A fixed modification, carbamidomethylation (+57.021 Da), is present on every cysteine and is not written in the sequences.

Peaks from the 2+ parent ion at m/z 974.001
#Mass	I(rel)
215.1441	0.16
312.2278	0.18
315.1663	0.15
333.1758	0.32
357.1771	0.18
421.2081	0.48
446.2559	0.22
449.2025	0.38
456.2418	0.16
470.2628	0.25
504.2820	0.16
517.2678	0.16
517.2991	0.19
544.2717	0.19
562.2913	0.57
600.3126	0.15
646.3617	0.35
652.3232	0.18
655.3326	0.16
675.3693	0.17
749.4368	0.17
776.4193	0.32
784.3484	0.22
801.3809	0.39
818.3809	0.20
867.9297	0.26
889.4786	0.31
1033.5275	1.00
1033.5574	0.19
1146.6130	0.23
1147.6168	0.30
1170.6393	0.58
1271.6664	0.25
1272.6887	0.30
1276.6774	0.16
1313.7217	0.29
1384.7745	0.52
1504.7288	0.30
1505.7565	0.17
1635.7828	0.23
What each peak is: 333.1758: y3 +EGK; 446.2559: y4 +L; 517.2991: y5 +A; 889.4786: y8 +LMQ; 1033.5275: y10 +GS; 517.2678: y10^2; 1146.6130: y11 +L; 1504.7288: y14 +DNE; 1635.7828: y15 +M; 818.3809: y15^2; 867.9297: y16^2 +V; 312.2278: b3 +LVV; 801.3809: b7; 315.1663: y3-H2O; 784.3484: b7-NH3; 357.1771: int. NEL; 1147.6168: y11 M+1
Proposed peptide: LVVMDNELGSLMQALEGK - firm
Mods: none
Calculated mass: 1945.9853 Da
Order taken from the database: L1-V2, D5-E7, G9-S10, L11-Q13, E16-K18

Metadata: Organism(s): Arabidopsis thaliana. The sample: extract: IgG bead affinity purification, in-gel tryptic digest. Enzyme: trypsin. Data acquired on maXis.